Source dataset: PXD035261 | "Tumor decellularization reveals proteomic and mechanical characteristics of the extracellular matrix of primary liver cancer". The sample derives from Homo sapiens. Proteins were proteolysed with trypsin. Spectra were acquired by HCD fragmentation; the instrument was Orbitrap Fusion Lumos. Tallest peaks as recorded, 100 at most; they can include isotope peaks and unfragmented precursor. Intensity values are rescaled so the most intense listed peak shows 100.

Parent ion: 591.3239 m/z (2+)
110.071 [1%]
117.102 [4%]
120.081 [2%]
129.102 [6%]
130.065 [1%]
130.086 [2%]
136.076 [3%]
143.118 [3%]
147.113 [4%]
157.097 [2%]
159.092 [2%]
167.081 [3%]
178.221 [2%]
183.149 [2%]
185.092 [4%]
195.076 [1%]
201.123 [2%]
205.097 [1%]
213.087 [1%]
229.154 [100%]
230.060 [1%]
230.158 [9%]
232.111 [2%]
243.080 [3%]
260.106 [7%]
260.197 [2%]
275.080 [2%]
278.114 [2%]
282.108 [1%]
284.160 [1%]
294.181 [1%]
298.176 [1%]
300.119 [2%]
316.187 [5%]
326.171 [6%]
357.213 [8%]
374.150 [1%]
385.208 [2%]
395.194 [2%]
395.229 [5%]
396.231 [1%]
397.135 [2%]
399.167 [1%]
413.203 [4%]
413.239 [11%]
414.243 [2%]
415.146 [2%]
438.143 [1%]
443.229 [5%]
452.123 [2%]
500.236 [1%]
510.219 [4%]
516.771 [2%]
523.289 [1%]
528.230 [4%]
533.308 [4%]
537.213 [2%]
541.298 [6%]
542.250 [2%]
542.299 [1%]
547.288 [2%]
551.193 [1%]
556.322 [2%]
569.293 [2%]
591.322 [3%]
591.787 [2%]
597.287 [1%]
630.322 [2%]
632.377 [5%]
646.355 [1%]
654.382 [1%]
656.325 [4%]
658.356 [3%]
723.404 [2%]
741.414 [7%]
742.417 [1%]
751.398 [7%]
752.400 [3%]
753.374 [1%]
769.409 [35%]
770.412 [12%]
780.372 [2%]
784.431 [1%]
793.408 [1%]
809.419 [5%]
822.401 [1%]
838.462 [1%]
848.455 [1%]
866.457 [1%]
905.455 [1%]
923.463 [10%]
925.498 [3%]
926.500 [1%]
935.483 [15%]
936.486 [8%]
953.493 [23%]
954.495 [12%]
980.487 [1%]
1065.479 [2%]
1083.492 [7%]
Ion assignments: 229.154 [y2]; 316.187 [y3]; 413.239 [y4]; 357.213 [b3]; 569.293 [b5]; 656.325 [b6]; 769.409 [b7]; 385.208 [b7^2]; 866.457 [b8]; 953.493 [b9]; 298.176 [y3-H2O]; 395.229 [y4-H2O]; 751.398 [b7-H2O]; 848.455 [b8-H2O]; 935.483 [b9-H2O]; 516.771 [b10-H2O^2]; 541.298 [a5]; 741.414 [a7]; 838.462 [a8]; 925.498 [a9]; 591.322 [parent^2]; 157.097 [int. PS-CO]; 167.081 [int. PS-H2O]; 185.092 [int. PS]; 201.123 [int. SI]; 213.087 [int. DP]; 282.108 [int. PDS-H2O]; 300.119 [int. PDS]; 326.171 [int. LDP]; 413.203 [int. PDSI]; 415.146 [int. DPDS]; 597.287 [int. PDSIPS]; 230.158 [y2+i]; 396.231 [y4-H2O+i]; 414.243 [y4+i]; 542.299 [a5+i]; 742.417 [a7+i]; 752.400 [b7-H2O+i]; 770.412 [b7+i]; 926.500 [a9+i]; 936.486 [b9-H2O+i]; 954.495 [b9+i]
Match: KLDPDSIPSPI
Reliability: 0.99
PTMs: none; Molecular formula: C53H88N12O18; Error: -0.6 ppm; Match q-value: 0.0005; Taxon: Homo sapiens; Residues the ladder does not order: K1-D3, P4-D5, P10-I11